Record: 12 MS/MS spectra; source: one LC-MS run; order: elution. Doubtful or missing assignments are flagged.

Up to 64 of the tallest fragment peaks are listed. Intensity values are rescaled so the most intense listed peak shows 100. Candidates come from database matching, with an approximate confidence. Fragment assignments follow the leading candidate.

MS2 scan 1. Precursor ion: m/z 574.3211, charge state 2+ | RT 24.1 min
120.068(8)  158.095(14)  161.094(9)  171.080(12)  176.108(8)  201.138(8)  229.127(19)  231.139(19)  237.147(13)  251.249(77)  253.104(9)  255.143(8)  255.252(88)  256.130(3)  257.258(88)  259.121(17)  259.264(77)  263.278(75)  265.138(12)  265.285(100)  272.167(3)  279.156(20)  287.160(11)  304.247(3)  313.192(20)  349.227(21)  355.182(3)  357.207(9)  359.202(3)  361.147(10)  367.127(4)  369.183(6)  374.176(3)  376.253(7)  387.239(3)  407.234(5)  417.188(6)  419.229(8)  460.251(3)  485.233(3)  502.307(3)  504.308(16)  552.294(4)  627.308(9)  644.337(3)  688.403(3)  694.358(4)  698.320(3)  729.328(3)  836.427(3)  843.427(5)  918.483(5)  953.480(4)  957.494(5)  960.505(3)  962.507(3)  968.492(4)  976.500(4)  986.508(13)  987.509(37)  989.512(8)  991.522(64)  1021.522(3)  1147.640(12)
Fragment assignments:
272.17  y2
359.20  y3
460.25  y4
644.34  y6
376.25  b1
504.31  b2
688.40  b4
158.10  y1-NH3
255.14  y2-NH3
265.14  y5-H2O(2+)
627.31  y6-NH3
1147.64  precursor
Call: [TMTpro]-AQPSTSPR (very likely, 90%)
Precursor error: -3.6 ppm
Measured neutral mass: 1146.628 Da
Order taken from the database: P3-S4, P7-R8

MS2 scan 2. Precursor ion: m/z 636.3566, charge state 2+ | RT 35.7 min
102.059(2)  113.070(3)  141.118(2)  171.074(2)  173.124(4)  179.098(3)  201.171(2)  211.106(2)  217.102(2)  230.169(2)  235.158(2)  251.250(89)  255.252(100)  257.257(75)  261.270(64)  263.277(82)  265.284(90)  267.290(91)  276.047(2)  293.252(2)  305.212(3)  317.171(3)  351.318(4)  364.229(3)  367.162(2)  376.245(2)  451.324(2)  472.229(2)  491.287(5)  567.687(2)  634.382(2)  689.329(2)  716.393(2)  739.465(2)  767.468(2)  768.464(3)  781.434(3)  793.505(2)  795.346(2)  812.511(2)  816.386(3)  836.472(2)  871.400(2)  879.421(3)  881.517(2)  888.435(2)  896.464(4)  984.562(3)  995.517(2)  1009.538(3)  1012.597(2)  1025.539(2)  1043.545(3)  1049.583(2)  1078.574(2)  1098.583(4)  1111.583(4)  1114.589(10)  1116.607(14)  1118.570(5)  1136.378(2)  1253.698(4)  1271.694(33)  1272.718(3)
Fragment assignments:
451.32  y1
781.43  y5
896.46  y6
376.25  b1
491.29  b2
879.42  y6-NH3
305.21  tag ion
Call: [TMTpro]-ADSDGAK[TMTpro] (very likely, 85%); or none of these (long shot, 15%)
Precursor error: -2.2 ppm
Measured neutral mass: 1270.699 Da
Order taken from the database: S3-A6

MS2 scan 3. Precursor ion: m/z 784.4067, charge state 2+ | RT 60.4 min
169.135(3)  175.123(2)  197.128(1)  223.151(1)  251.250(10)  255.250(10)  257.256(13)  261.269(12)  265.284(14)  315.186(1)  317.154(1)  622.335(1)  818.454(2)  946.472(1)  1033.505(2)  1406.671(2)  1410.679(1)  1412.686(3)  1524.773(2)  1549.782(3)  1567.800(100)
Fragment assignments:
946.47  y8
1033.51  y9
622.34  b3
818.45  b5
1567.80  precursor
Call: [TMTpro]-TESPVLTNSC[Carbamidomethyl]R (very likely, 90%)
Precursor error: -0.5 ppm
Measured neutral mass: 1566.799 Da
Order taken from the database: T1-E2, P4-V5, L6-R11

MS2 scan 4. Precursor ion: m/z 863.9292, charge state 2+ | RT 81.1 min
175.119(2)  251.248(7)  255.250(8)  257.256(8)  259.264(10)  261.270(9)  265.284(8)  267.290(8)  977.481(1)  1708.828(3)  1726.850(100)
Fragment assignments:
175.12  y1
977.48  y8
1726.85  precursor
Call: [TMTpro]-LC[Carbamidomethyl]GDTTLNNMQR (toss-up, 60%); or none of these (toss-up, 40%)
Measured neutral mass: 1725.844 Da

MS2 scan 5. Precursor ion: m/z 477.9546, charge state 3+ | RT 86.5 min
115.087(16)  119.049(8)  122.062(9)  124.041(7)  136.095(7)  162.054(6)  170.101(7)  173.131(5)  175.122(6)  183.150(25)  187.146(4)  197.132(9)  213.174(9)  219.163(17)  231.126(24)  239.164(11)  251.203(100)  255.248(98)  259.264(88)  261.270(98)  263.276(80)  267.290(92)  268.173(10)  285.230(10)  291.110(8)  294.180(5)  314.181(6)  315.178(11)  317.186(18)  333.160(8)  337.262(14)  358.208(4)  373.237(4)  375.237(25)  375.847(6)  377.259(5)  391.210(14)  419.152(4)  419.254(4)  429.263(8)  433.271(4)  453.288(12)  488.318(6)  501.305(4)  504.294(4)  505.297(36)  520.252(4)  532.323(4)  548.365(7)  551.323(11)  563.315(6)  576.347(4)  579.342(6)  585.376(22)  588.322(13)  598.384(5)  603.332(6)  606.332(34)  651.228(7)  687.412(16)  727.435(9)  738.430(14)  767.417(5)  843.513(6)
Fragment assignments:
175.12  y1
375.24  y3
488.32  y4
585.38  y5
727.44  y7
505.30  b2
606.33  b3
358.21  y3-NH3
588.32  b3-H2O
687.41  b4-H2O
Call: [TMTpro]-AETVAAPITVR (near certain, 98%)
Precursor error: +0.1 ppm
Measured neutral mass: 1430.842 Da
Order taken from the database: A1-E2, T9-V10

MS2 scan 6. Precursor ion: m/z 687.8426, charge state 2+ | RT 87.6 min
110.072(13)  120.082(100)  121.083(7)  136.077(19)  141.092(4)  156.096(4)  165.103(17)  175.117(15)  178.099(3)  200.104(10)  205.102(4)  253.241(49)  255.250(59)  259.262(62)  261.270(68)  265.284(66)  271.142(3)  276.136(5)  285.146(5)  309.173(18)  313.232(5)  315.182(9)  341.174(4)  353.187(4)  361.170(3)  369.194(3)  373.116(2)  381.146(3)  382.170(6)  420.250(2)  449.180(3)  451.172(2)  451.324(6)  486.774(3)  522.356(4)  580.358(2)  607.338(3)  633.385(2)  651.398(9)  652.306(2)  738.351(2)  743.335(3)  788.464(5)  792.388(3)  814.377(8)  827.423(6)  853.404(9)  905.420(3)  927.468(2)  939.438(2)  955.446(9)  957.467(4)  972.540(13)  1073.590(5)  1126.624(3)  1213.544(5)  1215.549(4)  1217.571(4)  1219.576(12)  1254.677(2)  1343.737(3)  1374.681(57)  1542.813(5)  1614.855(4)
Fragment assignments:
175.12  y1
792.39  y6
955.45  y7
743.34  b3
814.38  b4
927.47  b5
1374.68  precursor
136.08  immonium Y
Call: [TMTpro]-DYC[Carbamidomethyl]AIC[Carbamidomethyl]LR (very likely, 90%)
Precursor error: -3.6 ppm
Measured neutral mass: 1373.671 Da
Order taken from the database: C6-L7

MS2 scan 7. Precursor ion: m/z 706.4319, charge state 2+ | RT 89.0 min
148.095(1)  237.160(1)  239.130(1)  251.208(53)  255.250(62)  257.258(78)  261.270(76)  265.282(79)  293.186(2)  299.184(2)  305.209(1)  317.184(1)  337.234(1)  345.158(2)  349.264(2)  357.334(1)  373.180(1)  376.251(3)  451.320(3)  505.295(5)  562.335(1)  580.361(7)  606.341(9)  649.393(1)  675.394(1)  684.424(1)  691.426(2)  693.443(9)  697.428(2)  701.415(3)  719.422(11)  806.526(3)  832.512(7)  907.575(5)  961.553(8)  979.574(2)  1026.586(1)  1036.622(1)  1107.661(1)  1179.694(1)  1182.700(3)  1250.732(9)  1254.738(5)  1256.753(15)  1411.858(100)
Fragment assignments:
451.32  y1
580.36  y2
693.44  y3
806.53  y4
907.58  y5
1036.62  y6
376.25  b1
505.30  b2
606.34  b3
719.42  b4
832.51  b5
961.55  b6
701.42  b4-H2O
691.43  a4
697.43  precursor-H2O(2+)
1411.86  precursor
Call: [TMTpro]-AETIIEK[TMTpro] (very likely, 90%)
Precursor error: -6.1 ppm
Protein match: Carboxypeptidase (Scpep1, G3H1D5)
Measured neutral mass: 1410.849 Da
Order taken from the database: none

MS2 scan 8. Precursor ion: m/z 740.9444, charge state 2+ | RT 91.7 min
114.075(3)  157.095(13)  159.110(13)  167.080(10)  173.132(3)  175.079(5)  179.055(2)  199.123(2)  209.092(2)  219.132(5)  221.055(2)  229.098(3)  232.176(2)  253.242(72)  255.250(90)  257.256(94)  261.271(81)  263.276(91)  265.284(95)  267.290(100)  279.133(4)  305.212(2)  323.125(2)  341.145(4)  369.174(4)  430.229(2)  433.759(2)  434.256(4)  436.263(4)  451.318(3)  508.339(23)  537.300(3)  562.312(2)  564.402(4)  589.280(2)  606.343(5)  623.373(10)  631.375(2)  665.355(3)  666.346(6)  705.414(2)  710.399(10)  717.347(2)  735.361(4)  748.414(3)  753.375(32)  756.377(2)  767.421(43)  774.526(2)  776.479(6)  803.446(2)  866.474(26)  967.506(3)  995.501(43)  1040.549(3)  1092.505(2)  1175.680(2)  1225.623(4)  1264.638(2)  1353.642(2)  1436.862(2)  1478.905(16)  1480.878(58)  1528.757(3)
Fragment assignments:
451.32  y1
564.40  y2
776.48  y4
434.26  b1
606.34  b3
705.41  b4
1480.88  precursor
305.21  tag ion
Call: [TMTpro]-EATVPDLK[TMTpro] (very likely, 90%)
Precursor error: -3.5 ppm
Protein match: Iodotyrosine deiodinase 1 (Iyd, G3GU08)
Measured neutral mass: 1479.874 Da
Order taken from the database: A2-T3, P5-D6

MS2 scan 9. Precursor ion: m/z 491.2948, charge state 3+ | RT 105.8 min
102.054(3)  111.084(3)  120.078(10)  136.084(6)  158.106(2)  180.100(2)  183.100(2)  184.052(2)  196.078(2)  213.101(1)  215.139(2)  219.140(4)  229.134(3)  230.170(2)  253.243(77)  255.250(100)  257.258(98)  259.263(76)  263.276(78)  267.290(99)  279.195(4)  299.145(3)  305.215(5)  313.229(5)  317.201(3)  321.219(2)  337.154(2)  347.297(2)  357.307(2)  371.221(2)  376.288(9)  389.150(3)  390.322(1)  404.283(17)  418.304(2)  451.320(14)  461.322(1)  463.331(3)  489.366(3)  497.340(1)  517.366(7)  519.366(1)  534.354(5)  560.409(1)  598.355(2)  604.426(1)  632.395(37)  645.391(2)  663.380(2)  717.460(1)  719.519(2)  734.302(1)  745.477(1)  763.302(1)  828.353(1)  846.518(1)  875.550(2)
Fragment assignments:
451.32  y1
598.36  y2
404.28  b1
517.37  b2
632.40  b3
745.48  b4
534.35  y2-CH4SO
376.29  a1
102.05  immonium E
305.22  tag ion
Call: [TMTpro]-VLDLEM[Oxidation]K[TMTpro] (very likely, 90%)
Precursor error: +0.9 ppm
Measured neutral mass: 1470.863 Da
Order taken from the database: none

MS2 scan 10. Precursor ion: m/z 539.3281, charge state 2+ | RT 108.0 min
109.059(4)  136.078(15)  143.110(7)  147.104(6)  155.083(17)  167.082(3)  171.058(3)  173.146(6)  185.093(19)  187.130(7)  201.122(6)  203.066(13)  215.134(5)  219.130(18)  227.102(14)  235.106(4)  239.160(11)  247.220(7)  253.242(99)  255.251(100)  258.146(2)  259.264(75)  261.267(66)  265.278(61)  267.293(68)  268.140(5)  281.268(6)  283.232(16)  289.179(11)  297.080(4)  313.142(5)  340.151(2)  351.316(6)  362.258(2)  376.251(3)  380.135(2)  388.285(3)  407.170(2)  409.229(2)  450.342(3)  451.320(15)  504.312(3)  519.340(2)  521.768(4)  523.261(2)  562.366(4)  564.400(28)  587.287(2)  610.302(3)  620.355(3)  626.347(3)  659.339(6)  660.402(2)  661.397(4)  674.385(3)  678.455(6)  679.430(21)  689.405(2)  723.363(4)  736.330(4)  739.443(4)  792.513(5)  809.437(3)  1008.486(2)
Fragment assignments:
451.32  y1
564.40  y2
679.43  y3
792.51  y4
185.09  b2
167.08  b2-H2O
258.15  a3
Call: [Acetyl]-AATLDLK[TMTpro] (very likely, 90%)
Precursor error: +1.3 ppm
Measured neutral mass: 1076.642 Da
Order taken from the database: A1-A2

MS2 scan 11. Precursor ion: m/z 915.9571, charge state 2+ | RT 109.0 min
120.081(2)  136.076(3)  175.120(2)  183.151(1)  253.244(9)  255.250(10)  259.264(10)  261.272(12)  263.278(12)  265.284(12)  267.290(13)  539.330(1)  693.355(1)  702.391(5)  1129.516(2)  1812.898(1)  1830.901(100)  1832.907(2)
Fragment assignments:
175.12  y1
539.33  y5
702.39  y6
693.36  b3
1129.52  b7
1830.90  precursor
120.08  immonium F
136.08  immonium Y
Call: [TMTpro]-C[Carbamidomethyl]VESFSDYPPLGR (very likely, 90%)
Precursor error: +2.9 ppm
Measured neutral mass: 1829.900 Da
Order taken from the database: C1-E3, S4-D7, P9-G12

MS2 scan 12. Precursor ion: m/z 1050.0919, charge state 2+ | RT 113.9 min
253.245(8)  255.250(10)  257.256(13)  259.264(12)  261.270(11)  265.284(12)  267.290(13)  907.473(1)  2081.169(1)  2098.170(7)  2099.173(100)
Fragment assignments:
907.47  b6
2099.17  precursor
Call: [TMTpro]-LESEGSPETLTSLK[TMTpro] (toss-up, 60%); or none of these (toss-up, 40%)
Measured neutral mass: 2098.169 Da

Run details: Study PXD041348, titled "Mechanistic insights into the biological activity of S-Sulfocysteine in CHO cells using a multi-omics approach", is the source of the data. Species of origin: Cricetulus griseus. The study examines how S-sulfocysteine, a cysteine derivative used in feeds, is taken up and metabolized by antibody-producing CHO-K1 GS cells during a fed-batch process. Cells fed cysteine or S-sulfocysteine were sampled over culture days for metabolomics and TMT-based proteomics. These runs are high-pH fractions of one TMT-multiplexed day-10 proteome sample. Recorded for this sample: run type: fraction series; strain: CHO-K1 GS; material: cells; extract: tryptic peptides, high pH reversed-phase fraction; fraction: fraction 2. Protease used: trypsin. Tandem mass spectra were obtained on timsTOF Pro.